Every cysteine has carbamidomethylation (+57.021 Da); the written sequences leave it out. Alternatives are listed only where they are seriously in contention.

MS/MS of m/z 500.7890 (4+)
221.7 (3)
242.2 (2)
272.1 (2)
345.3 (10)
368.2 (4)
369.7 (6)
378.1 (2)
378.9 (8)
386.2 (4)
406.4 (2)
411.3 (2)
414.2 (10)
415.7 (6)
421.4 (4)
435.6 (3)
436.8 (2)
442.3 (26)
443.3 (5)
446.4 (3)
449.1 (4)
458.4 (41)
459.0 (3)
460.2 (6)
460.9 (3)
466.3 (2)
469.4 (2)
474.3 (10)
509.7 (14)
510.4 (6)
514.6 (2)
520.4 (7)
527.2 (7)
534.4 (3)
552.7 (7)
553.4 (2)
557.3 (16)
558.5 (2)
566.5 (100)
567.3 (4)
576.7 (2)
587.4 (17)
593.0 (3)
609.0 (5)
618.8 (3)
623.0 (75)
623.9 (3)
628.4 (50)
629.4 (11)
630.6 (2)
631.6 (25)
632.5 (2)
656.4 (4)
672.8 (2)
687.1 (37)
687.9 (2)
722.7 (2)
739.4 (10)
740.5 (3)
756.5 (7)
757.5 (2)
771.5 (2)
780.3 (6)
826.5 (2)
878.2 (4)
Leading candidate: M(+15.99)ALTLHHVVLLQADPVVK
Match confidence: 99%
Monoisotopic mass: 1999.1289 Da
Mass error: -1.0 ppm
Cleavages seen: 8 of 17
Order not fixed by the main ion series: M1-V8, A13-D14, V17-K18
Explained peaks:
m/z 221.7: y4++
m/z 345.3: y3
m/z 378.9: y7++
m/z 442.3: y4
m/z 443.3: y4 isotope
m/z 458.4: b12+++
m/z 460.2: b8++
m/z 509.7: b9++
m/z 557.3: y5 or b10-H2O++
m/z 566.5: b10++
m/z 623.0: b11++
m/z 628.4: y6
m/z 629.4: y6 isotope
m/z 687.1: b12++
m/z 739.4: y7-NH3
m/z 740.5: y7-NH3 isotope
m/z 756.5: y7
m/z 757.5: y7 isotope
m/z 878.2: b16++

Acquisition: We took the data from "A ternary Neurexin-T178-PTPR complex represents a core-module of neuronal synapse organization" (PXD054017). The study covers Mus musculus and Rattus norvegicus. The digestion used trypsin. Peptide fragmentation: CID. Expect fragment mass errors of up to 0.5 m/z.